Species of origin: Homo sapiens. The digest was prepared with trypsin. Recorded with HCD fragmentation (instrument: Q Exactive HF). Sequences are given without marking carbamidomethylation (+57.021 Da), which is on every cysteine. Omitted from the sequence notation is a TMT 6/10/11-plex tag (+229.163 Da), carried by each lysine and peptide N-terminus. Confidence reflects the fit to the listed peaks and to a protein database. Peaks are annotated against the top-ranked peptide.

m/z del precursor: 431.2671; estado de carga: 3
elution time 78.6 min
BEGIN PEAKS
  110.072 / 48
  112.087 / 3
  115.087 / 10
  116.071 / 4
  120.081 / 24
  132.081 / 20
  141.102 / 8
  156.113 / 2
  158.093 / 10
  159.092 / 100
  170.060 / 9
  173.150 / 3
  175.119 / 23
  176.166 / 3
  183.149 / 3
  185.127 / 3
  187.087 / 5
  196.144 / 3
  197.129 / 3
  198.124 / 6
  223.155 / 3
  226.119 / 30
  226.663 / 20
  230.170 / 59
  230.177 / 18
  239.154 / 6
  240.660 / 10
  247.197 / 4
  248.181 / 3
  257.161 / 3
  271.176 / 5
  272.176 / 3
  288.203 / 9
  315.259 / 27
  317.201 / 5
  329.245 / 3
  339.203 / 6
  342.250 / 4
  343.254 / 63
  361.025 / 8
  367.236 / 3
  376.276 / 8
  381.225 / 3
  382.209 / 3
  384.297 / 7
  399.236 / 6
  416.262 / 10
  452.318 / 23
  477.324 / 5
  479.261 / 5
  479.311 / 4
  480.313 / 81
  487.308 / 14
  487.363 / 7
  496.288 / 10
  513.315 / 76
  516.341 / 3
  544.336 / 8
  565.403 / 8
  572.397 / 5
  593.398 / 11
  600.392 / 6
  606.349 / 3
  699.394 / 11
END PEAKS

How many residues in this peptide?
The peptide has 8 residues.

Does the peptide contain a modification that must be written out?
The answer is no.

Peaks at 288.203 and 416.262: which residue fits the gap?
Delta = 128.059; match: glutamine (Q) (residue mass 128.059).

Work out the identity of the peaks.
| m/z | ion |
|---|---|
| 175.119 | y1 |
| 288.203 | y2 |
| 416.262 | y3 |
| 513.315 | y4 |
| 257.161 | y4^2 |
| 699.394 | y5 |
| 343.254 | b1 |
| 480.313 | b2 |
| 240.660 | b2^2 |
| 593.398 | b3 |
| 158.093 | y1-NH3 |
| 271.176 | y2-NH3 |
| 399.236 | y3-NH3 |
| 496.288 | y4-NH3 |
| 315.259 | a1 |
| 452.318 | a2 |
| 565.403 | a3 |
| 198.124 | int. PQ-CO |
| 226.119 | int. PQ |
| 339.203 | int. PQL |
| 110.072 | immonium H |
| 112.087 | immonium R-NH3 |
| 159.092 | immonium W |
| 230.170 | whole tag |

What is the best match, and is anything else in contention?
LHLWPQLR (0.99)

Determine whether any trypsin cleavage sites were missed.
Zero missed sites.

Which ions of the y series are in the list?
y1, y2, y3, y4 and y5.

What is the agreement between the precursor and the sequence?
m/z (calc) = 431.2661; error = +2.4 ppm.

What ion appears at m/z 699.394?
Ion y5 is the peak at m/z 699.394: the last 5 residues (WPQLR), charge 1+.